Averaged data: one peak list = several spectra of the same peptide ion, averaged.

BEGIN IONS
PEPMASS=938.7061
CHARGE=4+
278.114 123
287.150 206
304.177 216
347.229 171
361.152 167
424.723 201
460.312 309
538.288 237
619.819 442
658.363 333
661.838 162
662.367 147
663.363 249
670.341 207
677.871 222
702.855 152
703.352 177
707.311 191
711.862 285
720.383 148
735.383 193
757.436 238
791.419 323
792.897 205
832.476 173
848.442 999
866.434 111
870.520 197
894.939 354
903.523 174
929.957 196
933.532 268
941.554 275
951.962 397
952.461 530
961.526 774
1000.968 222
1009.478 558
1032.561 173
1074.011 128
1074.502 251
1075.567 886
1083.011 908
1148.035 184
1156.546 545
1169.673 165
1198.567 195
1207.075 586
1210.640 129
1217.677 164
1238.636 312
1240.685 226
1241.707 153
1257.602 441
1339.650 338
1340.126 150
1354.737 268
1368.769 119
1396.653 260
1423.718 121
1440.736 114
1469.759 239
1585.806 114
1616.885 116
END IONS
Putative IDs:
1. FRPYVGAGINYTTFFDNGFN(deam)DHGKEAGLSDLSLK (fairly confident)
Matched intensity: 80%; Source protein: Outer membrane protein W (ompW, P0A915); Location: 117-150; Organism: Escherichia coli; Order taken from the database: F1-R2, P3-V5, G23-K24, G27-L28, S29-D30, S32-K34
Peak assignments: int NY at 278.114 | b2-NH3 at 287.150 | b2 at 304.177 | y3 at 347.229 | b8++ at 424.723 | y4 at 460.312 | b10++ at 538.288 | b11++ at 619.819 | b12-NH3++ at 661.838 | y6 at 662.367 | b5 at 663.363 | b12++ at 670.341 | y13++ at 677.871 | b6-NH3 at 703.352 | b13-H2O++ at 711.862 | b6 at 720.383 | y14++ at 735.383 | b7 at 791.419 | y15++ at 792.897 | y8 at 832.476 | b8 at 848.442 | y16++ at 866.434 | y17++ at 894.939 | y9 at 903.523 | a9 at 933.532 | y18++ at 951.962 | y18++ isotope at 952.461 | b9 at 961.526 | y19-NH3++ at 1000.968 | y19++ at 1009.478 | y10 at 1032.561 | y20-H2O++ at 1074.011 | y20-NH3++ at 1074.502 | b10 at 1075.567 | y20++ at 1083.011 | y21-NH3++ at 1148.035 | y21++ at 1156.546 | y22-NH3++ at 1198.567 | y22++ at 1207.075 | a11 at 1210.640 | y12 at 1217.677 | b11 at 1238.636 | y23++ at 1257.602 | y13 at 1354.737 | b13 at 1440.736 | y14 at 1469.759

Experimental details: Sample species: Escherichia coli. Note that fragmentation was by HCD.